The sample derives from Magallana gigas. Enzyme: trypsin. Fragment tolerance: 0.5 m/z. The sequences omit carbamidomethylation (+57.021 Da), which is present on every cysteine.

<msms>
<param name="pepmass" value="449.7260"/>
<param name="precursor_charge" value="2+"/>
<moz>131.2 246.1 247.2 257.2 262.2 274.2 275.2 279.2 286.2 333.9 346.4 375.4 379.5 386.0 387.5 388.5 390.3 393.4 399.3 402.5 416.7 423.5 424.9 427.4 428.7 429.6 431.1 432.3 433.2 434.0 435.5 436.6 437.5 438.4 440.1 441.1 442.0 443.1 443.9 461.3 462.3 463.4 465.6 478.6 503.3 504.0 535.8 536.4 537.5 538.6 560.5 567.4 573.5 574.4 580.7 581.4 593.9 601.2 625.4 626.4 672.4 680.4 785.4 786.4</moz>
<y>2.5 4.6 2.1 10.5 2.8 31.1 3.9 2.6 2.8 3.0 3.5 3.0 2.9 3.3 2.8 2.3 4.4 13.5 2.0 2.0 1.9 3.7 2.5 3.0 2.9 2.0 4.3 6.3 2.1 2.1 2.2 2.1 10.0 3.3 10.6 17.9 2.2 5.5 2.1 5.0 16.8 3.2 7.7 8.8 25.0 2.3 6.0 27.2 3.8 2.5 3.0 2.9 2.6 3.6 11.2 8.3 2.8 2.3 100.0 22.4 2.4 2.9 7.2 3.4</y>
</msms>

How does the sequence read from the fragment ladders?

The precursor is at m/z 449.7260, its charge is 2+, and its neutral mass is 897.437 Da.

From a start of water plus a proton (19.018), the y ions read from the C-terminal end:
y2 262.2: +243.2 = a gap (could be D + K/Q, or E + N, or G + W, or R + S, in either order)
y3 375.4: +113.2 = L/I
y4 462.3: +86.9 = S
y5 625.4: +163.1 = Y
y6 785.4: +160.0 = C(+57.02)
The gap from the last y ion to the whole peptide (MH+) is 113.0, which corresponds to L/I

So far the sequence reads LCYSL<gap 243.2>, with masses in place of the unread parts. Read L as L or I.

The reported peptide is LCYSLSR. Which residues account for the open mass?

243.2 Da is SR, whose residues add up to 243.133.
Total: 897.438 Da calculated, 897.437 Da from the precursor.

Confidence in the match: 99%
Fragment annotation: a2 = 246.1, b2-NH3 = 257.2, y2 = 262.2, b2 = 274.2, y3 = 375.4, y6^2+ = 393.4, precursor-H2O^2+ = 441.1, y4 = 462.3, y4 isotope = 463.4, y5 = 625.4, y5 isotope = 626.4, y6 = 785.4, y6 isotope = 786.4